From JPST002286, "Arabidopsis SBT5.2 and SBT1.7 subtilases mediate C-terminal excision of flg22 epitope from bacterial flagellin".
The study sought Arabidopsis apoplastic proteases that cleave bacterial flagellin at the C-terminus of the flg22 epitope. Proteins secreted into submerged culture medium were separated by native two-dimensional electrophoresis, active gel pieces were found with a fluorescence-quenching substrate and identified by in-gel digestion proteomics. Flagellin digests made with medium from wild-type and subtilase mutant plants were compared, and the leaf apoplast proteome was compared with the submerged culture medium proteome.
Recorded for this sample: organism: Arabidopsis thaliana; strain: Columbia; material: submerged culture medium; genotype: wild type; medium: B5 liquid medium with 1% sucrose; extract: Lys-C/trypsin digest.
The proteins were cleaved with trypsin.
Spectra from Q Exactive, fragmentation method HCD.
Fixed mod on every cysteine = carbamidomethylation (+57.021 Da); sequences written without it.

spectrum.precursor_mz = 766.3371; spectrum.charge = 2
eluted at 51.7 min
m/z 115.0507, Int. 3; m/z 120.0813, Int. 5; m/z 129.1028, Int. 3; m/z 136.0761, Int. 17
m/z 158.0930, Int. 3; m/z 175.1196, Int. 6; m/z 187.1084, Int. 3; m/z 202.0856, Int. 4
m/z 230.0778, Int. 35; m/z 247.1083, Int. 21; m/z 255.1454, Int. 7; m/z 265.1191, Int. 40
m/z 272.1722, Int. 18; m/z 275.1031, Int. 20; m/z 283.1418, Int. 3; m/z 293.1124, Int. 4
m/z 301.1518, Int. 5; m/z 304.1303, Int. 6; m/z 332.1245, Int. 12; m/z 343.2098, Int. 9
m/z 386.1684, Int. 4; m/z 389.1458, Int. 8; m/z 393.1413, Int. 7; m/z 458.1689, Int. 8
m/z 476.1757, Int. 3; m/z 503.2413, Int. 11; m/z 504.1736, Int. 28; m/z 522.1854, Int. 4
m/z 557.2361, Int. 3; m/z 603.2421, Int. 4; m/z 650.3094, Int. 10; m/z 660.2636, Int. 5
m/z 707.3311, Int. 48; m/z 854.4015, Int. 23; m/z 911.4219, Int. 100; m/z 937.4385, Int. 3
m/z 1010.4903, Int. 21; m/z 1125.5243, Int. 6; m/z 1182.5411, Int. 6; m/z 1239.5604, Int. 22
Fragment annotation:
y1 +R 175.1196
y2 +P 272.1722
y3 +A 343.2098
y4 +C 503.2413
y5 +F 650.3094
y6 +G 707.3311
y7 +F 854.4015
y8 +G 911.4219
y9 +V 1010.4903
y10 +D 1125.5243
y11 +G 1182.5411
y12 +G 1239.5604
b2 +EY 293.1124
b5 +GGD 522.1854
y1-NH3 158.0930
y2-NH3 255.1454
b2-H2O 275.1031
b3-H2O 332.1245
b4-H2O 389.1458
b5-H2O 504.1736
b6-H2O 603.2421
b7-H2O 660.2636
a2 265.1191
internal-GG 115.0507
internal-GGD 230.0778
internal-YGGD 393.1413
imm F 120.0813
imm Y 136.0761
Leading candidate: EYGGDVGFGFCAPR
Confidence: 99%
Next best: none close
Modified residues: only the fixed ones
Calculated mass: 1530.6562 Da
Precursor mass error: +2.3 ppm
Share of listed intensity explained: 88%
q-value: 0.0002
Precursor neutral mass: 1530.660 Da